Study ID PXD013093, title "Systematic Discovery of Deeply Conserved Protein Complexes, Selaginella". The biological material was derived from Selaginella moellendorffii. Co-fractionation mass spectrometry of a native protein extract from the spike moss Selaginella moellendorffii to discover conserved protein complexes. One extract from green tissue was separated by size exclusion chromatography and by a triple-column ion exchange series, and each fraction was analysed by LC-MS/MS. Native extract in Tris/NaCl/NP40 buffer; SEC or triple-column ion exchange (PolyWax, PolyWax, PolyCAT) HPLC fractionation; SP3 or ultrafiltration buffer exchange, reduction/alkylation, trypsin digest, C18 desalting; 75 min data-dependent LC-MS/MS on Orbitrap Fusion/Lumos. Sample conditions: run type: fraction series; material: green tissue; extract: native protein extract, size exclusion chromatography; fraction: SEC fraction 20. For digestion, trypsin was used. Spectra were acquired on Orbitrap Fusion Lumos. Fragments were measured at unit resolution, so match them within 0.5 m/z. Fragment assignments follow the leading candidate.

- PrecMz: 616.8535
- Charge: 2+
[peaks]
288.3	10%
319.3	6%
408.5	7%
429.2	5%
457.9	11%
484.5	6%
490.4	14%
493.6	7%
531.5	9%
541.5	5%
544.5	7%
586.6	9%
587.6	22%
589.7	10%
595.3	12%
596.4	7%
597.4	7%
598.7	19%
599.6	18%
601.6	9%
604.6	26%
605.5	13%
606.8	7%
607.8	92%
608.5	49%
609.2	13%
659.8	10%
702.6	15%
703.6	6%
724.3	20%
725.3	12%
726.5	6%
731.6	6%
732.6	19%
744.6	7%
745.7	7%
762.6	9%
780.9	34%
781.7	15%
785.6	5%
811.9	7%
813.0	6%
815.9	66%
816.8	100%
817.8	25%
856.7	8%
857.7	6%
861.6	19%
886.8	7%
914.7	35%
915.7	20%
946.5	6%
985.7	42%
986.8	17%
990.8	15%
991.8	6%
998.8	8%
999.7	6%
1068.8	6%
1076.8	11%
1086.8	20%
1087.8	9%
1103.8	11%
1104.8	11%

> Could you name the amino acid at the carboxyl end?
K (lysine).

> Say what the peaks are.
319.3: y(3)+; 531.5: y(5)+; 490.4: y(9)++; 1076.8: y(10)+; 702.6: b(6)+; 914.7: b(8)+; 457.9: b(8)++; 985.7: b(9)+; 1086.8: b(10)+; 744.6: y(7)-NH3+; 1068.8: b(10)-H2O+; 886.8: a(8)+; 607.8: precursor-H2O++; 703.6: b(6)+ 13C; 915.7: b(8)+ 13C; 986.8: b(9)+ 13C; 1087.8: b(10)+ 13C

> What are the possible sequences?
RPAFTELVATK [0.95]

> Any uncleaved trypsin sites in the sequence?
None present.

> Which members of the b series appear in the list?
b6, b8, b9 and b10.